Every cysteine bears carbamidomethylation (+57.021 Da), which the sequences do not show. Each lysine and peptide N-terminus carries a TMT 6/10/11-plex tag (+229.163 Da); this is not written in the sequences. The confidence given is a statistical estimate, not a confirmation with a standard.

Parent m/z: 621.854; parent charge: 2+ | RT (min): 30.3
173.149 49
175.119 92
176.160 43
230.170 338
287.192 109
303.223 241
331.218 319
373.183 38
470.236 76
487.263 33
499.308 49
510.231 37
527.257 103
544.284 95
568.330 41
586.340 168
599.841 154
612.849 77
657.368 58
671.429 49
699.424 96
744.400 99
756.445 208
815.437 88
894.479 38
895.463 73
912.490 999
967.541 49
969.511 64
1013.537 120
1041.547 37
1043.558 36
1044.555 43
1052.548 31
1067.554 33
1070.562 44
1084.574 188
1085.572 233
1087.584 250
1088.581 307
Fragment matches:
- y1, 175.119
- y4, 487.263
- y5, 544.284
- y6, 657.368
- y7, 744.400
- y8, 815.437
- y9, 912.490
- b1, 331.218
- b3, 499.308
- b4, 586.340
- b5, 699.424
- b6, 756.445
- b8, 967.541
- y3-NH3, 373.183
- y4-NH3, 470.236
- y5-NH3, 527.257
- y9-H2O, 894.479
- y9-NH3, 895.463
- b4-H2O, 568.330
- a1, 303.223
- a5, 671.429
- prec-H2O++, 612.849
- intact tag, 230.170
Interpretation: TPASLGPNTR - 0.99
Mods: only the fixed ones; Formula: C50[13C]4H92N15[15N]O17; Theoretical neutral mass: 1241.6931 Da; Matched intensity: 66%; Backbone bonds with an ion: 8 of 9; Source protein: UDP-glucuronosyltransferase (Ugt2b35, Q8BJL9); Location: 343-352; Observed mass: 1241.693 Da

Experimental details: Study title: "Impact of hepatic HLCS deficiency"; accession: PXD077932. Sample: Mus musculus. Sample conditions: run type: fraction series; material: liver; genotype: Hlcs floxed; time: 24 h fasted; tmt mix: eGFP-injected control and iCre-injected Hlcs liver knockout; fraction: 16. Digestion of the proteins employed trypsin. Mass spectrometer: Orbitrap Fusion Lumos. Fragmentation method: HCD.